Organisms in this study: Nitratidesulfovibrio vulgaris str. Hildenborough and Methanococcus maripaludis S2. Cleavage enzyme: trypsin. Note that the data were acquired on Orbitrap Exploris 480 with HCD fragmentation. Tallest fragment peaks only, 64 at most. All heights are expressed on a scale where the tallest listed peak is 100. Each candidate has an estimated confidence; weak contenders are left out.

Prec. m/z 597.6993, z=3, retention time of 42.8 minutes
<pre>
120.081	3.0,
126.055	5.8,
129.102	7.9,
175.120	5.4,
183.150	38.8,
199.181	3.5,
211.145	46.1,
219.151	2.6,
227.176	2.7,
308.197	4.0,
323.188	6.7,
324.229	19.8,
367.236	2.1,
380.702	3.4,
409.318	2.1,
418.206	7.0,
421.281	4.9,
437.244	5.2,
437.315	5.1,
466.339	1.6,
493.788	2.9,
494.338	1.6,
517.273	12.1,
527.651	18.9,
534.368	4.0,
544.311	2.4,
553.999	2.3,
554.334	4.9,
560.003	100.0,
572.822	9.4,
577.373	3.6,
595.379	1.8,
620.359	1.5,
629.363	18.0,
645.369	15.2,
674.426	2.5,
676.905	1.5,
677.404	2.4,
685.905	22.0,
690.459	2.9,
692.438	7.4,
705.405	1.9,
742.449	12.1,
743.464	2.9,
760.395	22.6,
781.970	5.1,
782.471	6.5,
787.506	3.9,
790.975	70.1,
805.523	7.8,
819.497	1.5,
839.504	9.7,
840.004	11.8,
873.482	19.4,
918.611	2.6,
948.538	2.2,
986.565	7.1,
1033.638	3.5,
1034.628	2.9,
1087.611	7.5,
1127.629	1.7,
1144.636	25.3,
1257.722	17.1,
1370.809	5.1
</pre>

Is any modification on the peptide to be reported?
Nope.

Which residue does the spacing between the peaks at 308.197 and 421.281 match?
The interval measures 113.084 and matches leucine or isoleucine (L/I), residue mass 113.084.

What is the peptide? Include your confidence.
IPPLILGTILDKVNER [confident]

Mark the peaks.
y1 +R (175.120); y3 +NE (418.206); y4 +V (517.273); y5 +K (645.369); y5^2+ (323.188); y6 +D (760.395); y6^2+ (380.702); y7 +L (873.482); y7^2+ (437.244); y8 +I (986.565); y8^2+ (493.788); y9 +T (1087.611); y9^2+ (544.311); y10 +G (1144.636); y10^2+ (572.822); y11 +L (1257.722); y11^2+ (629.363); y12 +I (1370.809); y12^2+ (685.905); y13^2+ +L (742.449); y14^2+ +P (790.975); y14^3+ (527.651); y15^2+ +P (839.504); y15^3+ (560.003); b2 +IP (211.145); b3 +P (308.197); b4 +L (421.281); b5 +I (534.368); b8 +LGT (805.523); b9 +I (918.611); y11-H2O^2+ (620.359); y12-H2O^2+ (676.905); y14-H2O^2+ (781.970); b8-H2O (787.506); a2 (183.150); internal LI-CO (199.181); internal LI (227.176); internal PLI (324.229); internal PLIL (437.315); internal PLILG (494.338); internal PLILGT (595.379); y12-H2O^2+ isotope (677.404); y14-H2O^2+ isotope (782.471); y15^2+ isotope (840.004)